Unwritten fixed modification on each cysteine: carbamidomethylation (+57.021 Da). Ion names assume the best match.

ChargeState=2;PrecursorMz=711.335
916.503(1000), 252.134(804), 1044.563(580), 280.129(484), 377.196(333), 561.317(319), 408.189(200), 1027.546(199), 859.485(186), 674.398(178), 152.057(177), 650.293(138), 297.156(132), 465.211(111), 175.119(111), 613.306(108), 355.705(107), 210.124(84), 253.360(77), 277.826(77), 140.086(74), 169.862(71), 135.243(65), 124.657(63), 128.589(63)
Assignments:
916.50 y9
1044.56 y10
280.13 b3-H3PO4
377.20 y3
561.32 y5
408.19 b4-H3PO4
1027.55 y10-NH3
859.49 y8
674.40 y6
650.29 b7-H3PO4
465.21 b5-H3PO4
175.12 y1
Ranking:
1. (ac)-AS(ph)PQGGQIAIAMR | 99%
Theoretical neutral mass: 1420.6534 Da | Bond coverage: 7 of 12 | Taxon: Homo sapiens | Measured neutral mass: 1420.655 Da | Residues the ladder does not order: A1-P3, G6-Q7, A9-I10, A11-M12

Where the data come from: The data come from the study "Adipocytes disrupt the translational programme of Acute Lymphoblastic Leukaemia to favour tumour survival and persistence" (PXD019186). Source organism: Homo sapiens. Sample conditions: strain: Nalm-6; material: leukaemia cells isolated from co-culture; health: acute lymphoblastic leukaemia; medium: RPMI 1640 with 10% FBS; extract: phosphopeptides (TiO2 enrichment). The proteins were cleaved with trypsin. Data acquired on Q Exactive.